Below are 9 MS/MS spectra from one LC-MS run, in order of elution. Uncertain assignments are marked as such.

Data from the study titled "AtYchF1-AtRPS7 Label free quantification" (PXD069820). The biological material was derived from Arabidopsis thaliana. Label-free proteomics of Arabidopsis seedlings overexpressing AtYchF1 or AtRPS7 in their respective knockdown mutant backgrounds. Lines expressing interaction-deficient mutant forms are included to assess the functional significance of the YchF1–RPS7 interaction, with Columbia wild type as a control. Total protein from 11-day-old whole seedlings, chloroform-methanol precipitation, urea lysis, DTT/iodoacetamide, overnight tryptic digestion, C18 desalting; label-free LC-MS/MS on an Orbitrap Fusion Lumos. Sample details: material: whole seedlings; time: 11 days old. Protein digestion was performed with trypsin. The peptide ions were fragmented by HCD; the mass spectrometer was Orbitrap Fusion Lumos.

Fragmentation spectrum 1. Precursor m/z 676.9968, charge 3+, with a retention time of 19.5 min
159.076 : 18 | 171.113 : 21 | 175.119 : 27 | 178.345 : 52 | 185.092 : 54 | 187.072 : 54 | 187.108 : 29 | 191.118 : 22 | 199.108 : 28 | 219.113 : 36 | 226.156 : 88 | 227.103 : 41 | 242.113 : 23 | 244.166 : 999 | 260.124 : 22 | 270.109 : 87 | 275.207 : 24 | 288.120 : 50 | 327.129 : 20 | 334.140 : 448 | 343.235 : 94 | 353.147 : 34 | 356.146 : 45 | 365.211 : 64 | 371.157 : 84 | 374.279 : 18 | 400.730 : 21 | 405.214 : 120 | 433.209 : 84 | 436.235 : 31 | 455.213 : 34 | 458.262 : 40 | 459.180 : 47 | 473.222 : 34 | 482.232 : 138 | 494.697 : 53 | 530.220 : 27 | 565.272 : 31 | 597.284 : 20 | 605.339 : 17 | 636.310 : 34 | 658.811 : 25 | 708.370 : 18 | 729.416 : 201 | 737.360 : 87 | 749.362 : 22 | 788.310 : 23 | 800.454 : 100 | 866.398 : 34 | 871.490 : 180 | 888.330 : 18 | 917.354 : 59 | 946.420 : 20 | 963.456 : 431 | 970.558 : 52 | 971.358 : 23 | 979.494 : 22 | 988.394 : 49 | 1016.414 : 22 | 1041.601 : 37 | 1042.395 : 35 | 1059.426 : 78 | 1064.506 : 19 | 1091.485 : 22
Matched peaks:
275.207 y2
374.279 y3
729.416 y6
365.211 y6²⁺
800.454 y7
400.730 y7²⁺
871.490 y8
970.558 y9
1041.601 y10
788.310 b7
917.354 b8
459.180 b8²⁺
988.394 b9
494.697 b9²⁺
1059.426 b10
530.220 b10²⁺
270.109 b2-NH3
327.129 b3-NH3
971.358 b9-NH3
1042.395 b10-NH3
356.146 int PEE
455.213 int PEEV
Interpretation: (+43.01)-KDGEEGEEAAVAAPEEVKK (confidence 80%); else another sequence or form (confidence 20%)

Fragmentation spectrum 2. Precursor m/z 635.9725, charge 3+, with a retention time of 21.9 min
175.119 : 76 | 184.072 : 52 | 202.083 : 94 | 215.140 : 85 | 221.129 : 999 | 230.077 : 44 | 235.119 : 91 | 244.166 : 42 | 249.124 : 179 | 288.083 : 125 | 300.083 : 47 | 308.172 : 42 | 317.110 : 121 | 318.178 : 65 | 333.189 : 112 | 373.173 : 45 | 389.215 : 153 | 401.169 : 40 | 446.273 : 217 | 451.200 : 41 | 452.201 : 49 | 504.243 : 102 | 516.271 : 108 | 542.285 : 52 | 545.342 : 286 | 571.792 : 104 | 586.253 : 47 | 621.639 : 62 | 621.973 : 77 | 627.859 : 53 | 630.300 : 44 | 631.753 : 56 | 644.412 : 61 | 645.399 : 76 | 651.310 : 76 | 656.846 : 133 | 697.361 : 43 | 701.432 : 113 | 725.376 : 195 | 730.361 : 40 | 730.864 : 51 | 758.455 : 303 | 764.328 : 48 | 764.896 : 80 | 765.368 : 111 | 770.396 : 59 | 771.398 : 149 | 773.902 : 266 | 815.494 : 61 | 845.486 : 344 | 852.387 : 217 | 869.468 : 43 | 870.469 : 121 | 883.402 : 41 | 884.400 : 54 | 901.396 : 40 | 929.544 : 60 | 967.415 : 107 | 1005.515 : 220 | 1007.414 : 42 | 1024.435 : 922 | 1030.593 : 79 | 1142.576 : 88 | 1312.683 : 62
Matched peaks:
175.119 y1
333.189 y3
446.273 y4
545.342 y5
644.412 y6
701.432 y7
758.455 y8
845.486 y9
1005.515 y10
1142.576 y11
571.792 y11²⁺
1312.683 y13
656.846 y13²⁺
725.376 y14²⁺
773.902 y15²⁺
516.271 y15³⁺
764.328 b7
901.396 b8
451.200 b8²⁺
631.753 b12²⁺
764.896 y15-H2O²⁺
630.300 precursor-NH3³⁺
184.072 int SGG-H2O
202.083 int SGG
308.172 int HGL
542.285 int PHGLH
Interpretation: (+43.01)-SNDPHGLHC(+57.02)SGGVVLASR (confidence 40%); else another sequence or form (confidence 60%)

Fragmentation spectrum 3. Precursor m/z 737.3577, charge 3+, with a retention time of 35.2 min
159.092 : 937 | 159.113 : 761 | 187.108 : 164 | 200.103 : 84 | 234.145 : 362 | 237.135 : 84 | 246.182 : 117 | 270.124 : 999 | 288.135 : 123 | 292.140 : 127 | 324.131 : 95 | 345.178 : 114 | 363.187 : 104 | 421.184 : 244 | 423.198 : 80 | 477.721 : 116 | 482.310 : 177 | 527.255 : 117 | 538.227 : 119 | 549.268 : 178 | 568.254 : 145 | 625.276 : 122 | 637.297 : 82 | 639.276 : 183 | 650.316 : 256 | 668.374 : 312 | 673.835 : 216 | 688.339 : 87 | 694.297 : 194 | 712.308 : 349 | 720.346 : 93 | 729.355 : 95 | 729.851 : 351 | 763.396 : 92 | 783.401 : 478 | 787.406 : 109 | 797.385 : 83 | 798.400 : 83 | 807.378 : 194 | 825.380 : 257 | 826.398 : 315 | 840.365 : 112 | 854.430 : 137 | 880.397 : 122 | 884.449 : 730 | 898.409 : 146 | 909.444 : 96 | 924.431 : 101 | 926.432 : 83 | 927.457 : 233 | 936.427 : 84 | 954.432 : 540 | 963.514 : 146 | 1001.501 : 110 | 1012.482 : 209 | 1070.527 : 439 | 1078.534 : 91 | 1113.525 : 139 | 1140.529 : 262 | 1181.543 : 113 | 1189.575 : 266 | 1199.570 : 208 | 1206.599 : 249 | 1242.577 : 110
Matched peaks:
246.182 y2
482.310 y4
668.374 y6
783.401 y7
884.449 y8
1070.527 y9
1199.570 y10
1012.482 y18²⁺
187.108 b2
898.409 b9
1140.529 b11
527.255 y9-NH3²⁺
720.346 y13-NH3²⁺
926.432 y16-H2O²⁺
880.397 b9-H2O
159.113 a2
292.140 int PGH
324.131 int GHE
421.184 int PGHE
423.198 int GEHV
568.254 int PGHEF
625.276 int PGHEFG
159.092 imm(W)
Interpretation: SVPGHEFGSIEWTDGEHVVK (confidence 90%)

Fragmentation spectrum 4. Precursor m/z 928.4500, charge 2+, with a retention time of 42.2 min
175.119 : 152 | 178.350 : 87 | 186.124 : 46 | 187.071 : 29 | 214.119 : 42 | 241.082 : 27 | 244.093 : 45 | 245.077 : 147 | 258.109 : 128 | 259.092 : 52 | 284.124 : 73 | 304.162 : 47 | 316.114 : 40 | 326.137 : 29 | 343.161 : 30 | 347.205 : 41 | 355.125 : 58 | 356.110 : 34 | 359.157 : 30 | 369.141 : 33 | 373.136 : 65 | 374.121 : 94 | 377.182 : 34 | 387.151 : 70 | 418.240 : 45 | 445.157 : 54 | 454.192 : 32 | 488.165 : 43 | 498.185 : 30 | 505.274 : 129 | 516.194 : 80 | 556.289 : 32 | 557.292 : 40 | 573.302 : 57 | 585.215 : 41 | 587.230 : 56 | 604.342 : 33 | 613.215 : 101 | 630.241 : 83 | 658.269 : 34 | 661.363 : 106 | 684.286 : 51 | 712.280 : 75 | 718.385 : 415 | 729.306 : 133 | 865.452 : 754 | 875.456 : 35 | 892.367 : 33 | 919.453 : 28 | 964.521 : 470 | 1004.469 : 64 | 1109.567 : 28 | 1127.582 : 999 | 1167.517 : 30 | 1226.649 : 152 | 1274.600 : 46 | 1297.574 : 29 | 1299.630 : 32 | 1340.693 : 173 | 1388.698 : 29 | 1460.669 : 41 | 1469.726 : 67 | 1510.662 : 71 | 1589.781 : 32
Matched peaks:
175.119 y1
347.205 y3
418.240 y4
505.274 y5
604.342 y6
661.363 y7
718.385 y8
865.452 y9
964.521 y10
1127.582 y11
1226.649 y12
1340.693 y13
1469.726 y14
258.109 b3
387.151 b4
516.194 b5
630.241 b6
729.306 b7
892.367 b8
1109.567 y11-H2O
369.141 b4-H2O
498.185 b5-H2O
613.215 b6-NH3
712.280 b7-NH3
359.157 a4
186.124 int NV-CO
187.071 int AD
214.119 int NV
241.082 int EE-H2O
244.093 int EN
245.077 int DE
259.092 int EE
316.114 int ADE
343.161 int ENV
355.125 int EEN-H2O
356.110 int DEE-H2O
373.136 int EEN
374.121 int DEE
377.182 int NVY
445.157 int ADEE
488.165 int DEEN
Interpretation: AADEENVYVFGGVSATAR (confidence 99%)

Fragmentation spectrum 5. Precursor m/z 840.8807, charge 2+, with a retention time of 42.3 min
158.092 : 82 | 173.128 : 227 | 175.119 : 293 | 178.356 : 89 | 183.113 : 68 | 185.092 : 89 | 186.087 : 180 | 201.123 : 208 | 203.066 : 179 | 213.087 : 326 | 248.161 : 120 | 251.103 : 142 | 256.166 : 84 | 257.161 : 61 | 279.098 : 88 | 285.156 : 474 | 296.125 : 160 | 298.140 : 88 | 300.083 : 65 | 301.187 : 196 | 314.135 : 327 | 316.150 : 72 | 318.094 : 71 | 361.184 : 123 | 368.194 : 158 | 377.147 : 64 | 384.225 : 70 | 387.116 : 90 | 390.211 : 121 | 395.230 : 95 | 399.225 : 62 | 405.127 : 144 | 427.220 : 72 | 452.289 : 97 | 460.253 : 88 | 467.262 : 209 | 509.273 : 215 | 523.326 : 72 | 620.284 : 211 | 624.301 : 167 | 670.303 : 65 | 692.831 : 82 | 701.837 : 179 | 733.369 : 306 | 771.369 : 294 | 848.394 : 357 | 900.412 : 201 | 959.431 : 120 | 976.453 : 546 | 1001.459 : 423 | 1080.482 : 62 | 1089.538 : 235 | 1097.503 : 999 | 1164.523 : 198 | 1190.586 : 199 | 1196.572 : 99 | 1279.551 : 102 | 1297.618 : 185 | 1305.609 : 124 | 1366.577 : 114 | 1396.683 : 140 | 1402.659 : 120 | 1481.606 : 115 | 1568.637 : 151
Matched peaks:
175.119 y1
361.184 y3
460.253 y4
620.284 y5
733.369 y6
848.394 y7
976.453 y8
1089.538 y9
1190.586 y10
1305.609 y11
1402.659 y12
701.837 y12²⁺
279.098 b2
158.092 y1-NH3
959.431 y8-NH3
692.831 y12-H2O²⁺
251.103 a2
296.125 int PDT-H2O
314.135 int PDT
427.220 int PDTL
670.303 int PDTLQD
Interpretation: YDPDTLQDLC(+57.02)VADR (confidence 99%)

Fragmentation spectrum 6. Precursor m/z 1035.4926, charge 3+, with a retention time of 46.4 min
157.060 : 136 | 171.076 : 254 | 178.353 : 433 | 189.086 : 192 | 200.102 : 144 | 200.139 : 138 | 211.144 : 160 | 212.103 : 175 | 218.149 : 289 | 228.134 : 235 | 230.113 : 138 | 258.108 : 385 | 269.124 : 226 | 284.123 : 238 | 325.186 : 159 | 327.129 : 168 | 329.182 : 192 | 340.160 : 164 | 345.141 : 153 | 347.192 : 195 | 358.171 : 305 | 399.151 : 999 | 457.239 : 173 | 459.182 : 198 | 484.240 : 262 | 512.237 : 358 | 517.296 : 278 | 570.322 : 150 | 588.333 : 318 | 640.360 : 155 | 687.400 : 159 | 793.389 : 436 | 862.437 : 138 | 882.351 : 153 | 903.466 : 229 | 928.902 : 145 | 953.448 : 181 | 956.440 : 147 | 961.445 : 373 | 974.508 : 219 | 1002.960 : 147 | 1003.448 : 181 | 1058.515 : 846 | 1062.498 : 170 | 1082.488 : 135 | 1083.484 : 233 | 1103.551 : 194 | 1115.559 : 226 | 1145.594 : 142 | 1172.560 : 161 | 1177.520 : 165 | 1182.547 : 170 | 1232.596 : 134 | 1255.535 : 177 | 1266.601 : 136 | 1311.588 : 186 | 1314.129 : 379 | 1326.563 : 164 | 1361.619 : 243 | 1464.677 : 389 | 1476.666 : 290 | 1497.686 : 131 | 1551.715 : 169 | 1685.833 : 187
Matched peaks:
218.149 y2
347.192 y3
517.296 y5
588.333 y6
687.400 y7
974.508 y10
1103.551 y11
1232.596 y12
1476.666 y14
953.448 y18²⁺
1058.515 y20²⁺
1172.560 y22²⁺
1314.129 y25²⁺
189.086 b2
200.139 y2-H2O
329.182 y3-H2O
570.322 y6-H2O
171.076 b2-H2O
258.108 b3-H2O
345.141 b4-H2O
459.182 b5-H2O
228.134 int VAG
284.123 int PAD
399.151 int PADD
512.237 int PADDI
640.360 int PLTEAK
Interpretation: STSSNPADDIPLTEAKDEEEASEVAGLEAK picked at isotope +1 (confidence 99%)

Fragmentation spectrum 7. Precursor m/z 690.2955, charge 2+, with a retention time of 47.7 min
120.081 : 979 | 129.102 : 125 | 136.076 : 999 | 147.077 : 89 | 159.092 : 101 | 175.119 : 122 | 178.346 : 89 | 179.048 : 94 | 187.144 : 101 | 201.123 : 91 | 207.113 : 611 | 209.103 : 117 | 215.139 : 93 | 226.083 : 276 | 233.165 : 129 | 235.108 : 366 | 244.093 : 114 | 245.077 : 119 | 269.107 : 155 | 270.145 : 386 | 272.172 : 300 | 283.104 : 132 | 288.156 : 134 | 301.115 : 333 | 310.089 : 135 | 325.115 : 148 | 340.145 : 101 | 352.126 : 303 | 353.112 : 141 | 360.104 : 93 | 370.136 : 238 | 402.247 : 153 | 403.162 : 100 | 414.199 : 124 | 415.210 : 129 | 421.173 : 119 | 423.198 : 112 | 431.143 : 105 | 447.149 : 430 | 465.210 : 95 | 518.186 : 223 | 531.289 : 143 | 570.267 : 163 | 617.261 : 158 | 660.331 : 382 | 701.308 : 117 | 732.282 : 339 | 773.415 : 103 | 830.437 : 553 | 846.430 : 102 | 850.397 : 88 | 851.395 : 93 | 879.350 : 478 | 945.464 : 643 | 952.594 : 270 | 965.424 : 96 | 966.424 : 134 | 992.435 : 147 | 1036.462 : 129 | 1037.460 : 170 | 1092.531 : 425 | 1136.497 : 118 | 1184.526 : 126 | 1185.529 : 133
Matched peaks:
179.048 y1
310.089 y2
447.149 y3
518.186 y4
617.261 y5
732.282 y6
879.350 y7
992.435 y8
1136.497 y10
244.093 b2
301.115 b3
226.083 b2-H2O
283.104 b3-H2O
370.136 b4-H2O
340.145 int AHM
423.198 int DVAH
120.081 imm(F)
Interpretation: ENGSLFDVAHMC(+57.02) (confidence 90%)

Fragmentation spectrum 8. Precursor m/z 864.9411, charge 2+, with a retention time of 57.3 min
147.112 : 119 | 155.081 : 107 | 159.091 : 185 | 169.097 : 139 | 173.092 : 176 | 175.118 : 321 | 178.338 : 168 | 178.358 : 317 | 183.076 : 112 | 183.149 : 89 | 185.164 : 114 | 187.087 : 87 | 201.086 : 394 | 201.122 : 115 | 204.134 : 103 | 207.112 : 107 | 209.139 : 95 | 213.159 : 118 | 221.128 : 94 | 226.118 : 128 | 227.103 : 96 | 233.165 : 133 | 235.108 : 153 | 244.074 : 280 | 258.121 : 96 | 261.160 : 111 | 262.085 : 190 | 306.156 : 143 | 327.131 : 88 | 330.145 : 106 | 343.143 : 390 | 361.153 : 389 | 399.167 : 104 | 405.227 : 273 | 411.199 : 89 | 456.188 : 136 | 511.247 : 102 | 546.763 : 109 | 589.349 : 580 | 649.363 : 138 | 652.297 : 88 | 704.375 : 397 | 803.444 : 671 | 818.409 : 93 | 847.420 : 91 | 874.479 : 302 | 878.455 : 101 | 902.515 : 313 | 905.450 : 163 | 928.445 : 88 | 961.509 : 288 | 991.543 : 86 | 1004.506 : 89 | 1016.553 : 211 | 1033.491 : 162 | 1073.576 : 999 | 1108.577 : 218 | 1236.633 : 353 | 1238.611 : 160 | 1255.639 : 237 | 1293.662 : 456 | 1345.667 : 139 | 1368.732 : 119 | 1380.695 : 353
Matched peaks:
147.112 y1
204.134 y2
649.363 y6
874.479 y8
961.509 y9
1108.577 y10
1255.639 y11
1368.732 y12
262.085 b2
361.153 b3
1238.611 y11-NH3
244.074 b2-H2O
343.143 b3-H2O
411.199 int PQGQ
Interpretation: C(+57.02)TVLFFSPQGQFLGK (confidence 99%)

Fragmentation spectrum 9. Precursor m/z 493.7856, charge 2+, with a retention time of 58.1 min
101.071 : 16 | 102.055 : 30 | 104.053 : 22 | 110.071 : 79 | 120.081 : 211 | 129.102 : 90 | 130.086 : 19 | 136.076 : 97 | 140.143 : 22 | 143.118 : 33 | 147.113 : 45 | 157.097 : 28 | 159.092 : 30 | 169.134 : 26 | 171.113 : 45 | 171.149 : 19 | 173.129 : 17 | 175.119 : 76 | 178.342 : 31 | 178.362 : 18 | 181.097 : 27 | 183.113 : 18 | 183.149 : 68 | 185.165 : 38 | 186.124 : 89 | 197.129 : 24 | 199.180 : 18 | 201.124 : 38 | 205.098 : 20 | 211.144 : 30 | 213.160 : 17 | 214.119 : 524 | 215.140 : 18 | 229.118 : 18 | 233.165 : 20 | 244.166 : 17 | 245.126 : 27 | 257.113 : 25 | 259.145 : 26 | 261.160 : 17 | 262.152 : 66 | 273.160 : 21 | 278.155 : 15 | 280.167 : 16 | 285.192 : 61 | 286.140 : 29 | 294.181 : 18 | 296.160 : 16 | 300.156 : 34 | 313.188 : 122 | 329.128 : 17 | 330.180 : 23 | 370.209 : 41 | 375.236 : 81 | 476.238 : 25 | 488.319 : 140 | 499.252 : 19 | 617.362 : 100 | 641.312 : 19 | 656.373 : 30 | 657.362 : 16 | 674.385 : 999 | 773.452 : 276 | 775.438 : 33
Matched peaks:
175.119 y1
262.152 y2
375.236 y3
488.319 y4
617.362 y5
674.385 y6
773.452 y7
214.119 b2
313.188 b3
370.209 b4
499.252 b5
245.126 y2-NH3
656.373 y6-H2O
657.362 y6-NH3
186.124 a2
285.192 a3
129.102 int VG-CO
157.097 int VG
173.129 int IS-CO
183.113 int IS-H2O
185.165 int LV-CO
201.124 int IS
213.160 int LV
286.140 int VGE
300.156 int GEI
102.055 imm(E)
Interpretation: (+43.01)-GLVGEIISR (confidence 90%)